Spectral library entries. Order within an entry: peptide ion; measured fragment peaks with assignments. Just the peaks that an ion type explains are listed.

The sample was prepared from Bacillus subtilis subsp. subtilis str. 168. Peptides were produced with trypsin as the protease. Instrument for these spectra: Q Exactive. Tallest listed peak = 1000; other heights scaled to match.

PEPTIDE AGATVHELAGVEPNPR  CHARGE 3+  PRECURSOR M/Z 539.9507
[
101.071 [57] a2,
102.055 [153] Imm-E,
110.072 [164] Imm-H,
129.066 [95] b2,
175.118 [53] y1,
212.103 [49] int. PN,
255.145 [142] y2-17,
272.172 [248] y2,
483.267 [1000] y4,
612.306 [143] y5,
666.322 [57] b7,
768.402 [132] y7,
907.464 [339] b10
]
Conf.: confident